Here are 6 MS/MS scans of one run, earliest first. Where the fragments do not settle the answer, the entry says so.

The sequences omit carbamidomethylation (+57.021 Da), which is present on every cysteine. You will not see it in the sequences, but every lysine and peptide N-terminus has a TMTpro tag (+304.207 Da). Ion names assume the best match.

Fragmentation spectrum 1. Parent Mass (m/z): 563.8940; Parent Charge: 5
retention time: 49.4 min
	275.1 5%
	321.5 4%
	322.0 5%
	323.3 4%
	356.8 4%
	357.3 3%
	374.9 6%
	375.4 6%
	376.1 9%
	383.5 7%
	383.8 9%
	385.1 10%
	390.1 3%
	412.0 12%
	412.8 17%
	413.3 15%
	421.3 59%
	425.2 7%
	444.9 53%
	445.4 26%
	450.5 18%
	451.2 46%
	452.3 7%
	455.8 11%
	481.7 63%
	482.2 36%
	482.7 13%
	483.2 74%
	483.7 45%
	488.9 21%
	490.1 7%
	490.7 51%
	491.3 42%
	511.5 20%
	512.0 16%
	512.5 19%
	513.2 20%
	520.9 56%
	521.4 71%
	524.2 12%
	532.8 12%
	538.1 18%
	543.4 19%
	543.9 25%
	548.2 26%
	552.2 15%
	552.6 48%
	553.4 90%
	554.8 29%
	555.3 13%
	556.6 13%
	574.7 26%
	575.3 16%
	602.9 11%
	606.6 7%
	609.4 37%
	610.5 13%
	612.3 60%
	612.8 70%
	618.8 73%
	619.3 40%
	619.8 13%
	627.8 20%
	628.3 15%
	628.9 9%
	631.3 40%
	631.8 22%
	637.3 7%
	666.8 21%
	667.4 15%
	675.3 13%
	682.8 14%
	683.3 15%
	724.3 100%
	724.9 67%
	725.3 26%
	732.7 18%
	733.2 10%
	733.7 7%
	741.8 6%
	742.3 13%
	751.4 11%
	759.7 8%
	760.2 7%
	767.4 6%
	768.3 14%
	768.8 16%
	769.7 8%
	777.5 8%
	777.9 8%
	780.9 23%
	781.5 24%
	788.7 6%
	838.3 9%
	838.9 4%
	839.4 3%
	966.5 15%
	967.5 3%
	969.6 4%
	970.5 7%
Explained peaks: 356.8 (b3++) | 451.2 (y1+) | 452.3 (y1+ M+1) | 483.7 (b11+++) | 552.6 (y2+) | 609.4 (y3+) | 610.5 (y3+ M+1) | 666.8 (b10++) | 724.3 (b11++) | 777.5 (y11++) | 780.9 (b12++) | 838.3 (b13++) | 966.5 (b15++)
ID: HNRPPANGLADINCPNCGTK picked at isotope +1 - 99%
Modifications: only the fixed ones; Cleavages seen: 10 of 19; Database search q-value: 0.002

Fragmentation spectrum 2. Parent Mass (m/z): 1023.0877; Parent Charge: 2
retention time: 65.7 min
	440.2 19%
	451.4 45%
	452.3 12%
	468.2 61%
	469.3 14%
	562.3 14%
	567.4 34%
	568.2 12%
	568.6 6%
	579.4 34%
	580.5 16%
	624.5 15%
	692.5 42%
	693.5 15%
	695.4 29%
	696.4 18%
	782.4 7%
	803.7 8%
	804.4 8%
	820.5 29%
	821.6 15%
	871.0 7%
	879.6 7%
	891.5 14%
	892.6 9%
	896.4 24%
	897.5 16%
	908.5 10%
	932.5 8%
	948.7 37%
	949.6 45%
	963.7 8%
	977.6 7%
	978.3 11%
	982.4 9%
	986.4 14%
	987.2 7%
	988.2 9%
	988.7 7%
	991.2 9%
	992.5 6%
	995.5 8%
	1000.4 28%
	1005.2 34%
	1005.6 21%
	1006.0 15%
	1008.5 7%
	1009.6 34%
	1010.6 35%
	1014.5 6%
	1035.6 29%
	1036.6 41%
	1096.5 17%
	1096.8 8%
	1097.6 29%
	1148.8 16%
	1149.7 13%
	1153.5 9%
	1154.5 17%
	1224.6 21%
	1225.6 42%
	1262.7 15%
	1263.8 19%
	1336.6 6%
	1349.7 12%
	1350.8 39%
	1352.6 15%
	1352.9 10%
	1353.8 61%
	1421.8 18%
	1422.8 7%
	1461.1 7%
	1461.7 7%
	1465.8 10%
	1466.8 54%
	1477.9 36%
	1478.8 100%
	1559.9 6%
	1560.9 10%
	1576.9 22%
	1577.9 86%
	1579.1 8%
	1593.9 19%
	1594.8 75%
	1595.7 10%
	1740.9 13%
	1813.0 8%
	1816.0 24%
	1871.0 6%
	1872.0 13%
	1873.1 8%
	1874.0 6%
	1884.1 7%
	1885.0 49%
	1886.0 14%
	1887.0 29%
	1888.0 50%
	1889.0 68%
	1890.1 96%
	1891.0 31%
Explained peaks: 451.4 (y1+) | 452.3 (y1+ M+1) | 468.2 (b1+) | 469.3 (b1+ M+1) | 567.4 (b2+) | 568.2 (b2+ M+1) | 579.4 (y2+) | 580.5 (y2+ M+1) | 624.5 (b3+) | 692.5 (y3+) | 693.5 (y3+ M+1) | 695.4 (b4+) | 782.4 (b5+) | 803.7 (y4-NH3+) | 820.5 (y4+) | 821.6 (y4+ M+1) | 879.6 (b6-NH3+) | 891.5 (y5+) | 892.6 (y5+ M+1) | 896.4 (b6+) | 897.5 (b6+ M+1) | 948.7 (y6+) | 992.5 (b7-NH3+) | 1009.6 (b7+) | 1035.6 (y7+) | 1148.8 (y8+) | 1149.7 (y8+ M+1) | 1153.5 (b9+) | 1224.6 (b10+) | 1262.7 (y9+) | 1349.7 (y10+) | 1352.6 (b11+) | 1465.8 (b12+) | 1477.9 (y12+) | 1559.9 (y13-NH3+) | 1576.9 (y13+) | 1593.9 (b13+)
ID: YVGASNLSGAQLQK picked at isotope +1 - 45%; or YVGASNLSGAQ[Deamidated]LQK - 35%; or YVGASNLSGAQLQ[Deamidated]K - 10%; or YVGASN[Deamidated]LSGAQLQK - 10%

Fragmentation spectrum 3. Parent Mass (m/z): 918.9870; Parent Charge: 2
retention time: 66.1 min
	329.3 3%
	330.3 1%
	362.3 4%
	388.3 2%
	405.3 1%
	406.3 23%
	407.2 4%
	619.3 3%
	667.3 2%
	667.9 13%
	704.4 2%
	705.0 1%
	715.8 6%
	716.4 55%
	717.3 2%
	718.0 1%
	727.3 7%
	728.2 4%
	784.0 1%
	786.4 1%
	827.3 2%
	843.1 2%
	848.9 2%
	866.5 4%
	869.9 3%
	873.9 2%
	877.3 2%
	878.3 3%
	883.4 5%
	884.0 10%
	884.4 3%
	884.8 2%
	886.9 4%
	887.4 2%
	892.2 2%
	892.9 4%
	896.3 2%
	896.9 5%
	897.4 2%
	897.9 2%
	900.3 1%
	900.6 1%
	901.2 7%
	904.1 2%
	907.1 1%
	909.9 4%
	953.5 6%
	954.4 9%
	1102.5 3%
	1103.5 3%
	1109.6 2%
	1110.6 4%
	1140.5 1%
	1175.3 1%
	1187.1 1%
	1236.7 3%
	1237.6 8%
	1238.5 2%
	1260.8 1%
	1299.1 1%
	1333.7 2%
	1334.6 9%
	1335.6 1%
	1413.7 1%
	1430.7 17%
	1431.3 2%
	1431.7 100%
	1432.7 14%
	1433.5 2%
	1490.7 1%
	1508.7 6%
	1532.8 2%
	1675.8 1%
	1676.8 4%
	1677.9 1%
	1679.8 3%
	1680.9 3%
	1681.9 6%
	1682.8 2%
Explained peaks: 329.3 (y3+) | 406.3 (b1+) | 407.2 (b1+ M+1) | 667.3 (y12++) | 715.8 (y13++) | 727.3 (y7+) | 728.2 (y7+ M+1) | 883.4 (b5+) | 953.5 (y9+) | 1109.6 (b7+) | 1236.7 (y11+) | 1430.7 (y13+)
ID: TPPPWPEPTAEPGR picked at isotope +1 - 70%; or none of these - 30%

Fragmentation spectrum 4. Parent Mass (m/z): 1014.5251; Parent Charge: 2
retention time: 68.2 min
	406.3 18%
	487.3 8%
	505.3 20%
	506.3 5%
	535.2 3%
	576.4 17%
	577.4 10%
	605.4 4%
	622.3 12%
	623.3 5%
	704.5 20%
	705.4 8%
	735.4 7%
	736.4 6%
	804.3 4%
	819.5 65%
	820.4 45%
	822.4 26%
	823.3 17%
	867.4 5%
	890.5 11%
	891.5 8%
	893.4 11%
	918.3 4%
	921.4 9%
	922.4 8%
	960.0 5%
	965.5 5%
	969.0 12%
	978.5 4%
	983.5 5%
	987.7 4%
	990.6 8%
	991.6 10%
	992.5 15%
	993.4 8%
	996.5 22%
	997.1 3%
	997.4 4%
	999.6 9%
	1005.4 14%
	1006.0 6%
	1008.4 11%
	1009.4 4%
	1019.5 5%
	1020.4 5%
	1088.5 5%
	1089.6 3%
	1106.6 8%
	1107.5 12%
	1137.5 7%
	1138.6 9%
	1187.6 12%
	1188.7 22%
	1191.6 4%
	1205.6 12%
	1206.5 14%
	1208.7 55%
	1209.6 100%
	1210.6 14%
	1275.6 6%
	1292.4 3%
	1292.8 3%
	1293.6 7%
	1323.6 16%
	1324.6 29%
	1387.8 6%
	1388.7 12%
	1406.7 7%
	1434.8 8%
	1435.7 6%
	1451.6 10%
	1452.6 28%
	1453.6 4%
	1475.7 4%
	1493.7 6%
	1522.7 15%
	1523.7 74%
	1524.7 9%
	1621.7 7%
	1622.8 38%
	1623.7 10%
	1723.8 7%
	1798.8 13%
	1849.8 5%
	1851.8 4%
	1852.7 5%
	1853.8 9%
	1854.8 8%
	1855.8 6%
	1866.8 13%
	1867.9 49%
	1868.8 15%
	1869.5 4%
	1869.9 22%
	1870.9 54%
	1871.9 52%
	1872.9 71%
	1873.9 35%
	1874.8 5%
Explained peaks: 406.3 (b1+) | 487.3 (b2-H2O+) | 505.3 (b2+) | 506.3 (b2+ M+1) | 535.2 (y4+) | 576.4 (b3+) | 622.3 (y5+) | 623.3 (y5+ M+1) | 704.5 (b4+) | 705.4 (b4+ M+1) | 735.4 (y6+) | 819.5 (b5+) | 820.4 (b5+ M+1) | 822.4 (y7+) | 823.3 (y7+ M+1) | 890.5 (b6+) | 891.5 (b6+ M+1) | 921.4 (y8+) | 990.6 (y9-H2O+) | 991.6 (a7+) | 1008.4 (y9+) | 1009.4 (y9+ M+1) | 1019.5 (b7+) | 1088.5 (b8-H2O+) | 1106.6 (b8+) | 1137.5 (y10+) | 1187.6 (b9-H2O+) | 1188.7 (b9-NH3+) | 1191.6 (y11-NH3+) | 1205.6 (b9+) | 1208.7 (y11+) | 1275.6 (b10-NH3+) | 1292.8 (b10+) | 1323.6 (y12+) | 1387.8 (b11-H2O+) | 1388.7 (b11-NH3+) | 1434.8 (y13-NH3+) | 1435.7 (y13-NH3+ M+1) | 1451.6 (y13+) | 1475.7 (b12-NH3+) | 1522.7 (y14+) | 1621.7 (y15+)
ID: TVAQDAESVSLSCSLR picked at isotope +1 - 98%
Modifications: only the fixed ones; Cleavages seen: 12 of 15; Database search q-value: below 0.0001

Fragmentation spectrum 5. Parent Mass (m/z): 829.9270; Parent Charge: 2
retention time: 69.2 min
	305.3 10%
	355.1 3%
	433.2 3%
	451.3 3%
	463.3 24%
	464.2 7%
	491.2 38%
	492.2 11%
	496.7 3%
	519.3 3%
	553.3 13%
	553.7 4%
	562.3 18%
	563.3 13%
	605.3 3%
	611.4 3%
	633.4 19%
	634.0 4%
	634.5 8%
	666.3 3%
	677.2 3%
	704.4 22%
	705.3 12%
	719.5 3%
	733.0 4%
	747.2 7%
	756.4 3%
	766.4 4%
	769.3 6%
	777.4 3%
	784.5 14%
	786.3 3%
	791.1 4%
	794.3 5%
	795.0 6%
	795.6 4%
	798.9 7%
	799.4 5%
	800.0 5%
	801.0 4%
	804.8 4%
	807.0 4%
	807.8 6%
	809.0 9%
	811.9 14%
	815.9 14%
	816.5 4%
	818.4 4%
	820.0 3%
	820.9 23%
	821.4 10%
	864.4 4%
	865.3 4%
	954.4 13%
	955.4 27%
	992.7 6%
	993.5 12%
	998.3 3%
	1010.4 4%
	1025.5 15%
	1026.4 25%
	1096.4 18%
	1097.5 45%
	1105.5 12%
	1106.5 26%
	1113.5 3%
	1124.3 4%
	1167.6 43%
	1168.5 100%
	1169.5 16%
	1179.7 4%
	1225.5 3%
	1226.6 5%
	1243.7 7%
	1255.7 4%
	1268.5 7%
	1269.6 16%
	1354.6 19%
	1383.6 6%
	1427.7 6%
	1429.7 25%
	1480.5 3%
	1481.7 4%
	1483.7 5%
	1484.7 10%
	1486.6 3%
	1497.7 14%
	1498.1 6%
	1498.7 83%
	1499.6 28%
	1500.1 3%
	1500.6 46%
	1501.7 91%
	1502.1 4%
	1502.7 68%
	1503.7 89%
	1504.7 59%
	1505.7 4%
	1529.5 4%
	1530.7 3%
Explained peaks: 463.3 (a1+) | 491.2 (b1+) | 492.2 (b1+ M+1) | 553.3 (y4+) | 562.3 (b2+) | 605.3 (a3+) | 633.4 (b3+) | 666.3 (y5+) | 704.4 (b4+) | 705.3 (b4+ M+1) | 777.4 (y6-NH3+) | 821.4 (precursor-NH3++) | 864.4 (b5+) | 954.4 (y7+) | 1025.5 (y8+) | 1096.4 (y9+) | 1105.5 (b7+) | 1167.6 (y10+) | 1483.7 (b10+)
ID: WAAACQLYNTR picked at isotope +1 - 99%
Modifications: only the fixed ones; Cleavages seen: 8 of 10; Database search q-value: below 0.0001

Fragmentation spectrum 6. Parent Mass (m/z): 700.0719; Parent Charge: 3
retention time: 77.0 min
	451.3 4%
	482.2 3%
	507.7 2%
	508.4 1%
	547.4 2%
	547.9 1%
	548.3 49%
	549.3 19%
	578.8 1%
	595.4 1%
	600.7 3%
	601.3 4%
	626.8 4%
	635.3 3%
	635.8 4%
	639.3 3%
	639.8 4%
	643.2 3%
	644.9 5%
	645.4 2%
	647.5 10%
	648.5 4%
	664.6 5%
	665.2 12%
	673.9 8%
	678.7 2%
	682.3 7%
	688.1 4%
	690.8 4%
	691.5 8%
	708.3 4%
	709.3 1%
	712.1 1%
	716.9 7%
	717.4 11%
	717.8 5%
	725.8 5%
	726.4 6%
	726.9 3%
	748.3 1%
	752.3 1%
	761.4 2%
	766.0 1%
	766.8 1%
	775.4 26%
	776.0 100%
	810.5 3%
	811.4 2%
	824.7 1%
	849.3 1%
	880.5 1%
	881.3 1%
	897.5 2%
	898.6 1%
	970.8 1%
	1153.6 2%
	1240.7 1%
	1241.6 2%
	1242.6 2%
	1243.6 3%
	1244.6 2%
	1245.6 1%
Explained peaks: 451.3 (y1+) | 548.3 (y2+) | 549.3 (y2+ M+1) | 647.5 (y3+) | 648.5 (y3+ M+1) | 717.4 (b11-H2O++ or b11-NH3++) | 725.8 (b11++) | 775.4 (b12++) | 810.5 (y4+) | 811.4 (y4+ M+1) | 897.5 (y5+) | 898.6 (y5+ M+1)
ID: HAFAGLIGESYVPK picked at isotope +1 - 80%; or none of these - 20%

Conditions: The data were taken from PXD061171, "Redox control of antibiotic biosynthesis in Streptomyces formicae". This sample is of Streptomyces formicae origin. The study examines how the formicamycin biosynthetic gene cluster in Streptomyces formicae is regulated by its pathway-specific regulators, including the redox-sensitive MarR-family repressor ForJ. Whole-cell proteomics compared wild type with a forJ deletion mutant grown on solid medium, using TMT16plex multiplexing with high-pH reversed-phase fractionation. Sample conditions: material: whole-cell biomass; medium: SFM agar; time: 5 days growth. Enzyme used for proteolysis: trypsin. Data were collected with CID fragmentation on Orbitrap Eclipse. Expect fragment mass errors of up to 0.5 m/z.